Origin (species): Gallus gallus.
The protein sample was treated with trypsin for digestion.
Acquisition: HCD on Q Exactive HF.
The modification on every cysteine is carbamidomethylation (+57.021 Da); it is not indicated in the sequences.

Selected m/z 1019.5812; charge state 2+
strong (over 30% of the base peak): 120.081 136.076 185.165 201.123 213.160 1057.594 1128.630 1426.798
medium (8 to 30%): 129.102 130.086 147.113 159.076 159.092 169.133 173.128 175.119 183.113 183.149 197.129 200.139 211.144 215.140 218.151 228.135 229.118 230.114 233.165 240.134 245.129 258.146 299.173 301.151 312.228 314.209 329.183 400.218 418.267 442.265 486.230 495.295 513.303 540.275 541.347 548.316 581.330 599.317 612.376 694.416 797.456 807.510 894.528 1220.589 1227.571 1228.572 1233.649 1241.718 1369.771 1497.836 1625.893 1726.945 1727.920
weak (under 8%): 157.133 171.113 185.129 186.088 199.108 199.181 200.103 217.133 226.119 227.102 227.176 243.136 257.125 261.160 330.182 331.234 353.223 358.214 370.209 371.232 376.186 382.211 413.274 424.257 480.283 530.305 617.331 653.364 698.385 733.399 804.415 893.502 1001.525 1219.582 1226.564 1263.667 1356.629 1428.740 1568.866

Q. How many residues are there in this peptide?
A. Its length is 20 residues.

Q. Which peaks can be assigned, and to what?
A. y1 = 147.113; y2 = 218.151; y3 = 331.234; y4 = 418.267; y5 = 581.330; y6 = 694.416; y8 = 894.528; y9 = 1057.594; y10 = 1128.630; y11 = 1241.718; y12 = 1369.771; y13 = 1426.798; y14 = 1497.836; y15 = 1568.866; y16 = 1625.893; y17 = 1726.945; b2 = 213.160; b3 = 312.228; b4 = 413.274; b7 = 612.376; b9 = 797.456; y1-H2O = 129.102; y1-NH3 = 130.086; y2-H2O = 200.139; y2-NH3 = 201.123; y3-NH3 = 314.209; b10-NH3 = 893.502; a2 = 185.165; int(IA-CO) = 157.133; int(TG) = 159.076; int(IA) = 185.129; int(GQ) = 186.088; int(LL-CO) = 199.181; int(GAA) = 200.103; int(LL) = 227.176; int(TGA) = 230.114; int(VTG-H2O) = 240.134; int(AGQ) = 257.125; int(VTG) = 258.146; int(GQI) = 299.173; int(TGAA) = 301.151; int(VTGA) = 329.183; int(AGQI) = 370.209; int(LVTG) = 371.232; Y immonium = 136.076

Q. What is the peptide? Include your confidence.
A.
- VLVTGAAGQIAYSLLYSIAK (confident)

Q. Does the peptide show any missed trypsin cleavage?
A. Missed sites: 0.

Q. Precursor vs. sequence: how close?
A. Error -1.6 ppm vs. calculated m/z 1019.5828.